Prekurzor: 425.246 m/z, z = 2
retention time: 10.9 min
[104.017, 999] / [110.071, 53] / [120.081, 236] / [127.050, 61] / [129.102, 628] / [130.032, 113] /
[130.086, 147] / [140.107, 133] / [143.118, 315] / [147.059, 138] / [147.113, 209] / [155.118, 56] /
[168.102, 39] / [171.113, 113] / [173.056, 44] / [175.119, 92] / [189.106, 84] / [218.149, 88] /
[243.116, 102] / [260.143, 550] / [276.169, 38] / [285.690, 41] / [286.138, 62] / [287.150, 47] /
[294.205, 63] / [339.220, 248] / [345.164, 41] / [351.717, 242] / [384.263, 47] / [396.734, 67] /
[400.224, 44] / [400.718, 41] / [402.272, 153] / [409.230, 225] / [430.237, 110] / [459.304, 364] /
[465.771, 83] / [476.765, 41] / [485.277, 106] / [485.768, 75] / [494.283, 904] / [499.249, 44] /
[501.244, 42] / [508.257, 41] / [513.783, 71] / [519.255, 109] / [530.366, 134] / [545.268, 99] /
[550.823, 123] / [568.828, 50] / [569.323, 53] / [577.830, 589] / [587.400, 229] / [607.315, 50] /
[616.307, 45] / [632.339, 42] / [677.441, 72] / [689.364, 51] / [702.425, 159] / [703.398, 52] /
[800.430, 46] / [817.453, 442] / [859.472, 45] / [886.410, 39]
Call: GDFKAIAK, 99%
PTMs: none
Chemical formula: C39H64N10O11
Calculated mass: 848.4756 Da
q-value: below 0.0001
Species: Akkermansia muciniphila
Precursor neutral mass: 848.477 Da
Labelled peaks:
mz,ion
120.081,Imm-F
129.102,y1-18
130.086,y1-17
147.113,y1
173.056,b2
218.149,y2
339.220,y6^2
384.263,y4-18
396.734,y7^2
402.272,y4
501.244,b5-18
519.255,b5
530.366,y5
632.339,b6

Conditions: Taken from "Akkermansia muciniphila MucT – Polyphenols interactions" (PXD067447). The sample is from Akkermansia muciniphila ATCC BAA-835. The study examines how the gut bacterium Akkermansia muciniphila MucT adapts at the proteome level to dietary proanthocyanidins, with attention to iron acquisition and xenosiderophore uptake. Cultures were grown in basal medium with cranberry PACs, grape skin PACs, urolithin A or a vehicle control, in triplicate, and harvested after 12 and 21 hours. Experimental condition: strain: MucT (ATCC BAA-835); material: cells; medium: basal medium; treatment: vehicle control; time: 21 h. The peptides result from digestion with trypsin. Spectra were acquired by HCD fragmentation; the instrument was Orbitrap Exploris 480.